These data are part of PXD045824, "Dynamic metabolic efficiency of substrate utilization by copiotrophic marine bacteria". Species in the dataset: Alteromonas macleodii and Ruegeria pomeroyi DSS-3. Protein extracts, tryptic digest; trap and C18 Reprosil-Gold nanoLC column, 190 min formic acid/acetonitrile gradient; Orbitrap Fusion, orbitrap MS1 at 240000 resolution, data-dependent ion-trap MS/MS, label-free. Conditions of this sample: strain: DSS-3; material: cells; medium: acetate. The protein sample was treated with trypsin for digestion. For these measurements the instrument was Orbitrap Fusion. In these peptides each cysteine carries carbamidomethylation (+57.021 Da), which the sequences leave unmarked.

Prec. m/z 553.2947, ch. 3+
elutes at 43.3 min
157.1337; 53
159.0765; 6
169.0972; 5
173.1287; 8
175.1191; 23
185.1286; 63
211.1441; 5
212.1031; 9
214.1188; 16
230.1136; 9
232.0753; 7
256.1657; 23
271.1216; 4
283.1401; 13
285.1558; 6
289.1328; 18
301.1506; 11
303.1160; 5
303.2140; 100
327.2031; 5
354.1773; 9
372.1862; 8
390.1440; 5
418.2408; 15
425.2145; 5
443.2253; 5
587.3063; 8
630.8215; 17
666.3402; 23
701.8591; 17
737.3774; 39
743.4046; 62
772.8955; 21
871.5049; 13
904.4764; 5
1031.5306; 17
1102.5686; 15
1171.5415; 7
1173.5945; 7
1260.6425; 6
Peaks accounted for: 175.12 = y1 +R | 303.21 = y2 +K | 418.24 = y3 +D | 743.40 = y6 +PID | 871.50 = y7 +K | 1031.53 = y8 +C | 1102.57 = y9 +A | 1173.59 = y10 +A | 587.31 = y10^2 | 1260.64 = y11 +S | 630.82 = y11^2 | 666.34 = y12^2 +A | 701.86 = y13^2 +A | 737.38 = y14^2 +A | 772.90 = y15^2 +A | 185.13 = b2 +LA | 256.17 = b3 +A | 327.20 = b4 +A | 157.13 = a2 | 159.08 = internal AS | 211.14 = internal PI | 212.10 = internal AAS-H2O | 214.12 = internal AAA | 230.11 = internal AAS | 232.08 = internal AC | 285.16 = internal AAAA | 289.13 = internal CK | 301.15 = internal AAAS | 390.14 = internal SAAC
Assignment: LAAAASAACKPIDDKR
Chance of being right: 0.99
Mass error: +0.3 ppm
Protein match: Xanthine dehydrogenase family protein, medium subunit (SPOA0412, Q5LKG9)
Residues: 243-258
Precursor neutral mass: 1656.862 Da
Residues the ladder does not order: P11-D13